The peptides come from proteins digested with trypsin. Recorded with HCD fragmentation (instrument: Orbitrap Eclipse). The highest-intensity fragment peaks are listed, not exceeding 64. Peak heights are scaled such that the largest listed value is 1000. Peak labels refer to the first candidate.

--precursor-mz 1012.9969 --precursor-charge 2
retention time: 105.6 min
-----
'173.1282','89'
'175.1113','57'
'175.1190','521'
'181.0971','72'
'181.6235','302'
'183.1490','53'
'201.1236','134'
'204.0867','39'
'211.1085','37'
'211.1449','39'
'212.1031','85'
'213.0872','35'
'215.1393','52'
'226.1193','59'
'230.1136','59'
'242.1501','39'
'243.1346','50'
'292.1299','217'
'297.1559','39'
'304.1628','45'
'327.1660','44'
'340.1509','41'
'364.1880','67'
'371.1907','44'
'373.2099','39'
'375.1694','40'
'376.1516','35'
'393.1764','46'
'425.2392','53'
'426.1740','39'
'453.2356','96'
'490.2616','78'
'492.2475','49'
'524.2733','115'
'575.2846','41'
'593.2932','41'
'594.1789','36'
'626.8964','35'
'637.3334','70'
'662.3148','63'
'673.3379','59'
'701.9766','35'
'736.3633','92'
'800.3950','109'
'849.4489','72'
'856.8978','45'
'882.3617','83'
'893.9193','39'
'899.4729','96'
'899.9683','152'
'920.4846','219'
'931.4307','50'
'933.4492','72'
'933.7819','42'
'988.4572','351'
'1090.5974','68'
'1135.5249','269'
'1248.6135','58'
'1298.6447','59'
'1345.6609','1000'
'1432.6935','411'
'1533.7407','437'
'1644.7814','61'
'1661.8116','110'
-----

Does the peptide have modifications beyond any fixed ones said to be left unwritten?
No, there is none to report.

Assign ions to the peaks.
y1 175.1190, y2 304.1628, y4 490.2616, y5 637.3334, y6 800.3950, y7 931.4307, y8 988.4572, y9 1135.5249, y10 1248.6135, y11 1345.6609, y11^2 673.3379, y12 1432.6935, y13 1533.7407, y14 1661.8116, b2 201.1236, b3 364.1880, b4 492.2475, b5 593.2932, y14-17 1644.7814, b5-18 575.2846, b6-18 662.3148, a2 173.1282, int(PL-28) 183.1490, int(PL) 211.1449, int(QT-18) 212.1031, int(QT) 230.1136, int(YQ) 292.1299, int(YQT-18) 375.1694, int(YQT) 393.1764

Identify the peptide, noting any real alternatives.
SLYQTSPLFGMYFSVER [99%]
Looks chimeric with: GILGYTEDQVVSC[+57.0215]DFNSDSHSSTFDAGAGIALNDNFVK, 4+, precursor 1013.47. Ions: y6 736.3633, y7 849.4489, y8 920.4846, y10 1090.5974